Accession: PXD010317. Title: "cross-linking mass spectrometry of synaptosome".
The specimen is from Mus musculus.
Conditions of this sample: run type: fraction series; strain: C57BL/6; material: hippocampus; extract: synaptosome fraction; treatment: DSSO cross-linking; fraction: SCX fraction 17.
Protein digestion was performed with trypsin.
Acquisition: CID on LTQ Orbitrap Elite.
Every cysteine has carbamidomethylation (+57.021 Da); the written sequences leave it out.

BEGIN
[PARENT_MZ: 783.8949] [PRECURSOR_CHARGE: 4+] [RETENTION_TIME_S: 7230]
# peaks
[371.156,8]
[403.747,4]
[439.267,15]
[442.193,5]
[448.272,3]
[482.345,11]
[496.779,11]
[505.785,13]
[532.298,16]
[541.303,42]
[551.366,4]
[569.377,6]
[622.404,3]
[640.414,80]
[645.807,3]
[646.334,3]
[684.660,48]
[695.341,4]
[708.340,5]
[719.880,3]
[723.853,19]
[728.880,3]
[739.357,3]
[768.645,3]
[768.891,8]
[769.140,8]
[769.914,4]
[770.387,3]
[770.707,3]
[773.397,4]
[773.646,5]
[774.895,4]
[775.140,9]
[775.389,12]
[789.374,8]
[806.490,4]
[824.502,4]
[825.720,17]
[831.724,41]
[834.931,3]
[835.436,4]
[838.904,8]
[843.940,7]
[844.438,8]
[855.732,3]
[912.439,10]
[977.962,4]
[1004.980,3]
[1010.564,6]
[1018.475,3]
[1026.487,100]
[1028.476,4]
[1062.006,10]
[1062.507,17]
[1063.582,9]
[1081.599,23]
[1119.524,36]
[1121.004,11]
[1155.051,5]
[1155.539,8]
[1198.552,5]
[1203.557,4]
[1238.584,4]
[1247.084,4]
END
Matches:
- RVIISAPSADAPMFVMGVNHEK(carb)YDNSLK, probability 0.60
- RVIISAPSADAPMFVMGVNHEKYDNSLK(carb), probability 0.20
Same sequence; the site is what is uncertain.
Ion assignments, taking the likeliest candidate: {"739.357": "y6", "645.807": "y10++", "695.341": "y11++", "723.853": "y12++", "789.374": "y13++", "838.904": "y14++", "912.439": "y15++", "977.962": "y16++", "1026.487": "y17++", "684.660": "y17+++", "1062.006": "y18++", "708.340": "y18+++", "1119.524": "y19++", "1198.552": "y21++", "1247.084": "y22++", "831.724": "y22+++", "482.345": "b4", "569.377": "b5", "640.414": "b6", "824.502": "b8", "448.272": "b9++", "1010.564": "b10", "505.785": "b10++", "1081.599": "b11", "541.303": "b11++", "728.880": "b14++", "843.940": "b16++", "551.366": "b5-H2O", "622.404": "b6-H2O", "806.490": "b8-H2O", "403.747": "b8-H2O++", "439.267": "b9-H2O++", "496.779": "b10-H2O++", "1063.582": "b11-H2O", "532.298": "b11-H2O++", "719.880": "b14-H2O++", "834.931": "b16-H2O++", "371.156": "int. PSAD", "442.193": "int. PSADA", "835.436": "b16-H2O++ M+1", "844.438": "b16++ M+1", "1062.507": "y18++ M+1"}